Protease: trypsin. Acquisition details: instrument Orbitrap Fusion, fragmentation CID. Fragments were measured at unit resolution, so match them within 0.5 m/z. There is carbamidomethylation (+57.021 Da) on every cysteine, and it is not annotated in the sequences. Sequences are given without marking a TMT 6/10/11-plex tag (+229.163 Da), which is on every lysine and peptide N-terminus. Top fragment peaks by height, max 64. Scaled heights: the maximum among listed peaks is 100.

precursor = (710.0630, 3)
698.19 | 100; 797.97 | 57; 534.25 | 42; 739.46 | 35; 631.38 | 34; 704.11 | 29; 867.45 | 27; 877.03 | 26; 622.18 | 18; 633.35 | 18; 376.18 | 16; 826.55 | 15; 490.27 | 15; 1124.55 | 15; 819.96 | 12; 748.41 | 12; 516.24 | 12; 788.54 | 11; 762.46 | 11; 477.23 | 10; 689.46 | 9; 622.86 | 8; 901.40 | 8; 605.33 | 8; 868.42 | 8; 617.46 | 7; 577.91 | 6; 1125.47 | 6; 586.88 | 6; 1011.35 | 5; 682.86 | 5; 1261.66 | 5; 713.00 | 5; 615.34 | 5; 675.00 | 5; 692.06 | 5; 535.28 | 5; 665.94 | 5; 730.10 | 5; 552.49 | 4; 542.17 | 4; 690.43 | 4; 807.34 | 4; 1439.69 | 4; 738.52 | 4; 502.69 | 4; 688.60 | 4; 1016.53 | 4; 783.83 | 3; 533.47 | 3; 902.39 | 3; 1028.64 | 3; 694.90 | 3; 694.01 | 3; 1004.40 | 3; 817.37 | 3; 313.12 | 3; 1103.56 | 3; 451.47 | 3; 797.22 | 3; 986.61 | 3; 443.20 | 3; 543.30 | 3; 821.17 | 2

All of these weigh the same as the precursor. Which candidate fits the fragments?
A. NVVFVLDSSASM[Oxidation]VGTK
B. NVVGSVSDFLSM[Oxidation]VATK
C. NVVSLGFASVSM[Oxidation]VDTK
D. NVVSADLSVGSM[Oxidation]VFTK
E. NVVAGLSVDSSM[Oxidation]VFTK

Option A: NVVFVLDSSASM[Oxidation]VGTK. Per candidate, the matched b and y ions number 14 for A, 4 for B, 5 for C, 5 for D and 7 for E.

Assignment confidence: almost certain, 99%
Annotation: 376.18 (y1+); 443.20 (b2+); 477.23 (y2+); 516.24 (y3-H2O+); 534.25 (y3+); 535.28 (y3+ 13C); 542.17 (b3+); 552.49 (b8++); 586.88 (b9-H2O++); 605.33 (y10-H2O++); 615.34 (y4-H2O+); 622.18 (b10-H2O++); 631.38 (b10++); 633.35 (y4+); 665.94 (b11-H2O++); 675.00 (b11++); 689.46 (b4+); 690.43 (b4+ 13C); 704.11 (p-H2O+++); 739.46 (b12-H2O++); 748.41 (b12++); 762.46 (y5-H2O+); 788.54 (b5+); 797.97 (b13++); 817.37 (b14-H2O++); 826.55 (b14++); 867.45 (y6+); 868.42 (y6+ 13C); 877.03 (b15++); 901.40 (b6+); 902.39 (b6+ 13C); 1016.53 (b7+); 1103.56 (b8+); 1261.66 (b10+); 1439.69 (y12+)